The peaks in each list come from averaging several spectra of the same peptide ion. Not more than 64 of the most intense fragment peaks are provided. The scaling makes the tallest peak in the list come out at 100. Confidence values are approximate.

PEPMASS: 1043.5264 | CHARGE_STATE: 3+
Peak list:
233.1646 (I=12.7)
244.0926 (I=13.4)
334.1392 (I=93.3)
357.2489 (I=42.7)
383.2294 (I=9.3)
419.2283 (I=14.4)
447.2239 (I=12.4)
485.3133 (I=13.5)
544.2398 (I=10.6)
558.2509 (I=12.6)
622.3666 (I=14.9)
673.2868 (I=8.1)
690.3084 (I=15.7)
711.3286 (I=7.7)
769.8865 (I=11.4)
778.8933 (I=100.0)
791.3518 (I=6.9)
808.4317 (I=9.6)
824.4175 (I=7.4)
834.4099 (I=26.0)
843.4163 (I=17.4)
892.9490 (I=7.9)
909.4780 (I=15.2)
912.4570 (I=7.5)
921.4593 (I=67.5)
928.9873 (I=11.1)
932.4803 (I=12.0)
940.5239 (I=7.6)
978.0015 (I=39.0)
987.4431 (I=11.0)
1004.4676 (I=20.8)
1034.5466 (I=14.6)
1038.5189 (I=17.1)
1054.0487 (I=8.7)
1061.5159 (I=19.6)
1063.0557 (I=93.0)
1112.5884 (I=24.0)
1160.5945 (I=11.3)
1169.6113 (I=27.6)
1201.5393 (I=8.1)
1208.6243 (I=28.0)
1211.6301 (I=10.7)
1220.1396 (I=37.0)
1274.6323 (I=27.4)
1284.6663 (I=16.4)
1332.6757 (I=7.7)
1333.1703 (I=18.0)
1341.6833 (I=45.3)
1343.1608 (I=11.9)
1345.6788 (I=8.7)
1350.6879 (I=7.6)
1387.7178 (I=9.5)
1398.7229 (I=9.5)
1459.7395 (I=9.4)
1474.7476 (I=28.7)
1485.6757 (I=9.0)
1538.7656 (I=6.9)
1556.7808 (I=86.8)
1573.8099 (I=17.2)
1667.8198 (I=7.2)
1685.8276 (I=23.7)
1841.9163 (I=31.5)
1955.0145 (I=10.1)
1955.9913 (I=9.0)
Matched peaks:
- 357.2489: y3
- 485.3133: y5
- 622.3666: y6
- 808.4317: y8
- 909.4780: y9
- 1038.5189: y10
- 1208.6243: y12
- 1345.6788: y13
- 1459.7395: y15
- 1556.7808: y16
- 778.8933: y16²⁺
- 1685.8276: y17
- 843.4163: y17²⁺
- 892.9490: y18²⁺
- 1841.9163: y19
- 921.4593: y19²⁺
- 978.0015: y20²⁺
- 1034.5466: y21²⁺
- 1063.0557: y22²⁺
- 1112.5884: y23²⁺
- 1169.6113: y24²⁺
- 1220.1396: y25²⁺
- 1284.6663: y26²⁺
- 1341.6833: y27²⁺
- 932.4803: y28³⁺
- 334.1392: b3
- 447.2239: b4
- 690.3084: b6
- 791.3518: b7
- 1004.4676: b9
- 1538.7656: y16-H2O
- 769.8865: y16-H2O²⁺
- 1667.8198: y17-H2O
- 834.4099: y17-H2O²⁺
- 912.4570: y19-H2O²⁺
- 1054.0487: y22-H2O²⁺
- 1160.5945: y24-H2O²⁺
- 1211.6301: y25-NH3²⁺
- 1332.6757: y27-H2O²⁺
- 1333.1703: y27-NH3²⁺
- 544.2398: b5-NH3
- 673.2868: b6-NH3
- 987.4431: b9-NH3
- 419.2283: a4
- 244.0926: NE internal
Peptide candidates:
1. ADFINETNVGLIGVEPGGHGIETGEHGAPLK | secure, 99%
Mods: none
Intensity explained: 83%

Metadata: Biological source: Escherichia coli. Fragmentation mode: HCD.